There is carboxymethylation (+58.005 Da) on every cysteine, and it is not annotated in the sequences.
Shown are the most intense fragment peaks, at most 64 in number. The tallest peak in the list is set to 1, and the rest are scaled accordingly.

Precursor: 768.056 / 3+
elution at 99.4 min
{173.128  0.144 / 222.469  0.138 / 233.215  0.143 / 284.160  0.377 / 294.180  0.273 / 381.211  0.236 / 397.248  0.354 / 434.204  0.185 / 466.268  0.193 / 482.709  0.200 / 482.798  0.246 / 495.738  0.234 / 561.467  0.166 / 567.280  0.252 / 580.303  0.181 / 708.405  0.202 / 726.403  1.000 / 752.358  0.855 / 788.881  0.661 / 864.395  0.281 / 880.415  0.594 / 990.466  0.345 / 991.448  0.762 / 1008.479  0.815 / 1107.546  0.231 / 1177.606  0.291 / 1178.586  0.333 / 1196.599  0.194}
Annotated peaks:
y2 294.18
y3 381.21
y5 567.28
y7 752.36
y8 880.42
y9 1008.48
y10 1107.55
y15^2+ 788.88
b3 284.16
b4 397.25
b7 726.40
y9-H2O 990.47
y9-NH3 991.45
y9-H2O^2+ 495.74
b5-H2O 466.27
b7-H2O 708.41
b12-H2O 1177.61
Proposed peptides:
#1 SPVISIEPPSSTVQQGQDASFK (confidence 90%)
Mods: none | Formula: C100H160N26O36 | Theoretical neutral mass: 2301.1489 Da | Explained intensity: 78% | Cleavages seen: 10 of 21 | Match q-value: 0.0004 | Protein match: Basement membrane-specific heparan sulfate proteoglycan core protein (Hspg2, Q05793) | Location: 2343-2364 | Taxon: Mus musculus | Precursor neutral mass: 2301.146 Da | Stretches of unproven order: S1-V3, S5-E7, P8-T12, G16-Q17, D18-A19, F21-K22

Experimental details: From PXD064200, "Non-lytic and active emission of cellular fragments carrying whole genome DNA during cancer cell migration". The origin of the sample is Mus musculus. The digesting enzyme was trypsin. The experiment used Orbitrap Fusion as its mass spectrometer.